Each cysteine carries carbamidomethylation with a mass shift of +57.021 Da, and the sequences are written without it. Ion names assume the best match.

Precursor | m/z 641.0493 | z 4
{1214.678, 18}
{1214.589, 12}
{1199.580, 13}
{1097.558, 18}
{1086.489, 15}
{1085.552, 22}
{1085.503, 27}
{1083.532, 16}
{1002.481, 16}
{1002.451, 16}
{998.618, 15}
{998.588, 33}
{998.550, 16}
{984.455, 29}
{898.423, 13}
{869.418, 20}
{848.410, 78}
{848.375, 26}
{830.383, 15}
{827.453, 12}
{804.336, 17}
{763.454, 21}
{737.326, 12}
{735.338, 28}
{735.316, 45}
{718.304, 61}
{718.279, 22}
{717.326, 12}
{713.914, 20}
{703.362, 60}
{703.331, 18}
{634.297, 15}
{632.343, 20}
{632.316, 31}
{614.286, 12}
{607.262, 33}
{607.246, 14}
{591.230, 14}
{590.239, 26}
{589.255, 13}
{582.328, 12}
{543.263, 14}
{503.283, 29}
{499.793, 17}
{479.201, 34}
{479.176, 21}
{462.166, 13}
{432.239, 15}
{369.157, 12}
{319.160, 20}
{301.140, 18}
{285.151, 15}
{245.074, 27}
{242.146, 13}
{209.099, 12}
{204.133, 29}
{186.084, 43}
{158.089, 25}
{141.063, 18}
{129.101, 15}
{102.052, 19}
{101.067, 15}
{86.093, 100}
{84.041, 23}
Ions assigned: 204.133 [y2], 319.160 [y3], 479.201 [y4], 607.246 [y5], 735.316 [y6], 848.410 [y7], 186.084 [b2], 129.101 [y1-H2O], 462.166 [y4-NH3], 718.279 [y6-NH3], 830.383 [y7-H2O], 369.157 [b4-H2O], 634.297 [b12-H2O^2], 848.375 [b16-H2O^2]
Match: NASNPLAHYDTTADEILQQCDGK
Assignment confidence: 0.90
Alternatives: none
PTMs: only the fixed ones; Elemental formula: C106H165N31O41S; Calculated mass: 2560.1500 Da; Precursor error: +7.1 ppm; Matched intensity: 26%; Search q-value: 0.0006; Protein: Cystathionine beta-synthase (CBS, P35520); Protein's organism: Homo sapiens; Observed mass: 2560.168 Da

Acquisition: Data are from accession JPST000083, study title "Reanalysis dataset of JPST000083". The biological material was derived from Homo sapiens. The sample: strain: 414C2 induced pluripotent stem cell line; material: cells. Digestion: trypsin. The mass spectrometer was TripleTOF 5600.